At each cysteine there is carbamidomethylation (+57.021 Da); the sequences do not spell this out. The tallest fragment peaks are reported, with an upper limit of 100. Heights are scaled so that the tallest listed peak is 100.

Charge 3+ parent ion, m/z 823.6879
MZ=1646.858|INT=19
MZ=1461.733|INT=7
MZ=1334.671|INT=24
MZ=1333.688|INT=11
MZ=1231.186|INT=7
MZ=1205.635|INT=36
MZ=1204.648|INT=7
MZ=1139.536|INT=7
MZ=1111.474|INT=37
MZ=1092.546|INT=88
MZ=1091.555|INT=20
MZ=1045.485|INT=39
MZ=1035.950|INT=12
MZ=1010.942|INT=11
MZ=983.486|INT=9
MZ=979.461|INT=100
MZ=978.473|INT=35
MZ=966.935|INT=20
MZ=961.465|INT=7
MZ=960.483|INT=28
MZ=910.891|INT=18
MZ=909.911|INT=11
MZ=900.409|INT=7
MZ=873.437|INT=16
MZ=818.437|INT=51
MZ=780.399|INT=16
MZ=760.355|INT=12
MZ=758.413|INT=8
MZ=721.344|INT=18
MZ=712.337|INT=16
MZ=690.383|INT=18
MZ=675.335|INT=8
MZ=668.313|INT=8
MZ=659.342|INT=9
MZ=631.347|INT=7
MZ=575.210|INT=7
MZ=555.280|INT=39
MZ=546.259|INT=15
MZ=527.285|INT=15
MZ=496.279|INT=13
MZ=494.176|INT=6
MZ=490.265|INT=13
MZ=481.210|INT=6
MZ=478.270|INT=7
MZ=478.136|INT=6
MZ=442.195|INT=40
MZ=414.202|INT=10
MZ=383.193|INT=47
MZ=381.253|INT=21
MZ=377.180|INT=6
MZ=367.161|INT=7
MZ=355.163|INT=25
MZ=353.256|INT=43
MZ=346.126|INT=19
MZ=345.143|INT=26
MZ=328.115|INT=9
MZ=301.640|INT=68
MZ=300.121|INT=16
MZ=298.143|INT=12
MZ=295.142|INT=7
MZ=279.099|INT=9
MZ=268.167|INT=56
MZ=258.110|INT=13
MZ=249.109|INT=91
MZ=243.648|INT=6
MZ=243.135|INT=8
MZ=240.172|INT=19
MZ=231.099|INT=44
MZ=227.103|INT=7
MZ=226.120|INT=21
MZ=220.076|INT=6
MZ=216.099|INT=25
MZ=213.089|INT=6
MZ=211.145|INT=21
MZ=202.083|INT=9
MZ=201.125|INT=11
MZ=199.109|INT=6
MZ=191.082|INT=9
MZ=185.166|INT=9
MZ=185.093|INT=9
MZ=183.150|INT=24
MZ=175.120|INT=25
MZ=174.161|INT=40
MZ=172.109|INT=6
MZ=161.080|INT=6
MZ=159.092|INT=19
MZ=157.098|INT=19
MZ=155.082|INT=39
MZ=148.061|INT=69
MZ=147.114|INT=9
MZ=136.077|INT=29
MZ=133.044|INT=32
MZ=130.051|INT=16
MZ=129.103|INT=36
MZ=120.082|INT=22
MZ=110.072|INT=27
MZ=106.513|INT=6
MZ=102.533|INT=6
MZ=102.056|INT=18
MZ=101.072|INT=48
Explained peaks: {"148.061": "y1 +E", "249.109": "y2 +T", "211.145": "b2 +LP", "268.167": "b3 +G", "381.253": "b4 +I", "496.279": "b5 +D", "659.342": "b6 +Y", "758.413": "b7 +V", "873.437": "b8 +N(deam)", "1045.485": "b10 +GD", "966.935": "b17++", "130.051": "y1-H2O", "231.099": "y2-H2O", "345.143": "y3-H2O", "346.126": "y3-NH3", "478.270": "b5-H2O", "900.409": "b16-H2O++", "183.150": "a2", "240.172": "a3", "353.256": "a4", "631.347": "a6", "383.193": "int PGID", "414.202": "int GDLQ", "546.259": "int PGIDY", "101.072": "imm Q", "102.056": "imm E", "110.072": "imm H", "120.082": "imm F", "133.044": "imm C(cam)", "136.077": "imm Y"}
Peptide matches:
#1 LPGIDYVN(deam)GDLQCHSFDSSNTE - 98%
Mods: deamidation on N8 | Monoisotopic mass: 2468.0438 Da | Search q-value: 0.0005 | Residues the ladder does not order: L1-P2, G9-D10, L11-D17, S18-N20

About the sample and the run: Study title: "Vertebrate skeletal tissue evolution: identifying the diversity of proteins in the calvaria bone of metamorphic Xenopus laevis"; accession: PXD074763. Material from Xenopus laevis was analysed. The study characterises the protein composition of calvaria (frontoparietal) bone from metamorphic Xenopus laevis tadpoles, to compare variation between sister proteins produced by gene duplication. Bone matrix proteins were extracted sequentially with guanidine (E1) and then EDTA (E2) and analysed by shotgun proteomics. Sample details: material: calvaria bone (frontoparietal); time: stage NF60 (metamorphic tadpole). Cleavage enzyme: trypsin. The spectra were recorded on Q Exactive HF-X. Charge deconvolution was applied to those fragments whose charge was readable.